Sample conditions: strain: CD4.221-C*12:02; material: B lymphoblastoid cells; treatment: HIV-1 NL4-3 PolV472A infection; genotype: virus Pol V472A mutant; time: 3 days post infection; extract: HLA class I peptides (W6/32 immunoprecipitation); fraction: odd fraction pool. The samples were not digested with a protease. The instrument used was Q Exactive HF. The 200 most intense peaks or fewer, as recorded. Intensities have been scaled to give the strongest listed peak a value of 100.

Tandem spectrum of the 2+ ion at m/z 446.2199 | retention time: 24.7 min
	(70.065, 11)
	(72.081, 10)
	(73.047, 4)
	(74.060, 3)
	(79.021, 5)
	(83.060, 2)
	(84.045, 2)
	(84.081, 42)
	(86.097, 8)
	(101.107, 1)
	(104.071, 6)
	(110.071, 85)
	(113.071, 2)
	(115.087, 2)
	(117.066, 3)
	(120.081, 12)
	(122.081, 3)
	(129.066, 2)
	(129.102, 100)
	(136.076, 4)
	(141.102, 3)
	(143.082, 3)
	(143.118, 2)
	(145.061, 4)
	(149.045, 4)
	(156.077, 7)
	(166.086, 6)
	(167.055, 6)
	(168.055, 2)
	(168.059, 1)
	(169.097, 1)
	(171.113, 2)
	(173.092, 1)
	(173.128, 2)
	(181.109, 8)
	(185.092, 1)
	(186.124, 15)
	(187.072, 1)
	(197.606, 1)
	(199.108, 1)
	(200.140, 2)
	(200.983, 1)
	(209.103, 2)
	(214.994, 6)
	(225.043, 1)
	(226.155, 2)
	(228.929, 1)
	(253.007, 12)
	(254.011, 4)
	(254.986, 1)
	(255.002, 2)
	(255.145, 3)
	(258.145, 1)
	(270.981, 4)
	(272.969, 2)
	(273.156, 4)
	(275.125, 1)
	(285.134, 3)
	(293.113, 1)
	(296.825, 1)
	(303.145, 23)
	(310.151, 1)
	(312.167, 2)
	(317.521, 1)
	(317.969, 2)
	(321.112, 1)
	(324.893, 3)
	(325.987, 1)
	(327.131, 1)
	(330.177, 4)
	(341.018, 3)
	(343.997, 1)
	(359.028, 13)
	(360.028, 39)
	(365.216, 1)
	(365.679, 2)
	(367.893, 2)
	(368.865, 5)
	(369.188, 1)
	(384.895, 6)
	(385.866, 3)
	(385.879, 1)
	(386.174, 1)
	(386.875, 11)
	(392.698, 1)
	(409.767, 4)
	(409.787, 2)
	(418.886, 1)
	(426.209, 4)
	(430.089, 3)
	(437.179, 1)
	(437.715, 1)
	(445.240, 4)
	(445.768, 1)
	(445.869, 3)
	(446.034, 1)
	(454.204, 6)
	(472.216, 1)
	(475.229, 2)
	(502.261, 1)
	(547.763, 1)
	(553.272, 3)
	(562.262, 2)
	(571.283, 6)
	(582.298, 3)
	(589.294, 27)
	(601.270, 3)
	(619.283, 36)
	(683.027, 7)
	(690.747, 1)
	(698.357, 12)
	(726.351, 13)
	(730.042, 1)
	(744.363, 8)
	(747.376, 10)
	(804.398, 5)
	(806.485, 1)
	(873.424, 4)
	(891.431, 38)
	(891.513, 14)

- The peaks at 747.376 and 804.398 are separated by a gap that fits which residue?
  The interval measures 57.022 and matches glycine (G), residue mass 57.021.

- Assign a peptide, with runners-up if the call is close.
  1. SGKGSTAHF (prob. 0.99)

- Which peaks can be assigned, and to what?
  m/z 74.060: immonium T
m/z 84.081: immonium K-17
m/z 101.107: immonium K
m/z 110.071: immonium H
m/z 117.066: a(2)
m/z 120.081: immonium F
m/z 145.061: b(2)
m/z 166.086: y(1)
m/z 255.145: b(3)-18
m/z 273.156: b(3)
m/z 285.134: y(2)-18
m/z 303.145: y(2)
m/z 310.151: internal-TAH
m/z 312.167: b(4)-18
m/z 330.177: b(4)
m/z 365.679: y(7)-17^2
m/z 475.229: y(4)
m/z 562.262: y(5)
m/z 571.283: b(7)-18
m/z 589.294: b(7)
m/z 601.270: y(6)-18
m/z 619.283: y(6)
m/z 698.357: a(8)
m/z 726.351: b(8)
m/z 747.376: y(7)
m/z 804.398: y(8)
m/z 891.431: prec

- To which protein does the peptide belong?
  Ran-binding protein 9 (RANBP9, Q96S59, Homo sapiens), residues 499 to 507.

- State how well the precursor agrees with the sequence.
  By calculation the m/z is 446.2196, which means an error of +0.7 ppm.

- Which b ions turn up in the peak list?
  b2, b3, b4, b7 and b8.

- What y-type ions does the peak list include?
  y1, y2, y4, y5, y6, y7 and y8.